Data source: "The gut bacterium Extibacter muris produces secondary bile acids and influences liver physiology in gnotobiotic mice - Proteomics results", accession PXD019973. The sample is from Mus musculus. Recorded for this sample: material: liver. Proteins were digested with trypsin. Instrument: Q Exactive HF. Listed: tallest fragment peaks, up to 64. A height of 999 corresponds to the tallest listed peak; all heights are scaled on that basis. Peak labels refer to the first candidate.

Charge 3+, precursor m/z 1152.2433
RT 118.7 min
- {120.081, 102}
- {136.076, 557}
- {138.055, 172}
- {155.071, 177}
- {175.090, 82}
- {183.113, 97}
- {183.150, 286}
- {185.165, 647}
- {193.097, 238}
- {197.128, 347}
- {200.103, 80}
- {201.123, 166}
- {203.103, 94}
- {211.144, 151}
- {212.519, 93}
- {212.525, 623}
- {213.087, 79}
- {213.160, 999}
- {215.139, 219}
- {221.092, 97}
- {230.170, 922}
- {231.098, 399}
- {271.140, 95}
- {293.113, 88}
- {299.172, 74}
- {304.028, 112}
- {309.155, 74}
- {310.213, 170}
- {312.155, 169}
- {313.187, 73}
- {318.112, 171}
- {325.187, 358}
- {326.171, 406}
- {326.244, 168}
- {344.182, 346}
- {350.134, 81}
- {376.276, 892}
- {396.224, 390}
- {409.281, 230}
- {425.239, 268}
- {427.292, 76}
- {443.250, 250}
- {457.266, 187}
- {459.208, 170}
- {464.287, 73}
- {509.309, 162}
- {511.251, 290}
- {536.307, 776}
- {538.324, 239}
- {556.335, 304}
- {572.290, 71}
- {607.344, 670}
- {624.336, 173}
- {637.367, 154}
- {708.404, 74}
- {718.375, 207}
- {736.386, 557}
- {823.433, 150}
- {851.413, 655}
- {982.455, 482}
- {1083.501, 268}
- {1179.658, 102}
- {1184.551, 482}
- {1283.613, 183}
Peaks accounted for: 376.276 (y1 +K(tmt)), 536.307 (y2 +C(cam)), 607.344 (y3 +A), 736.386 (y4 +E), 851.413 (y5 +D), 982.455 (y6 +M), 1083.501 (y7 +T), 1184.551 (y8 +T), 1283.613 (y9 +V), 213.160 (b2 +VI), 326.244 (b3 +I), 427.292 (b4 +T), 556.335 (b5 +E), 1179.658 (b11), 718.375 (y4-H2O), 409.281 (b4-H2O), 538.324 (b5-H2O), 185.165 (a2), 183.113 (internal VT-H2O), 183.150 (internal PI-CO), 193.097 (internal GY-CO), 197.128 (internal IT-H2O), 200.103 (internal QA), 201.123 (internal VT), 203.103 (internal TT), 211.144 (internal PI), 213.087 (internal DP), 215.139 (internal IT), 221.092 (internal GY), 231.098 (internal TE), 271.140 (internal QAA), 293.113 (internal YE), 299.172 (internal INA), 313.187 (internal ALQ), 318.112 (internal MEG), 325.187 (internal PIN), 326.171 (internal IDP), 344.182 (internal ITE), 350.134 (internal EGY), 396.224 (internal PINA), 457.266 (internal IITE), 459.208 (internal TEID), 509.309 (internal PINAL), 637.367 (internal PINALQ), 136.076 (immonium Y), 230.170 (cleaved tag)
Plausible peptides:
1. VIITEIDPINALQAAMEGYEVTTMDEAC(cam)K(tmt) [99%]
Molecular formula: C146[13C]4H245N34[15N]O51S3
Theoretical neutral mass: 3453.6920 Da
Neutral mass: 3453.708 Da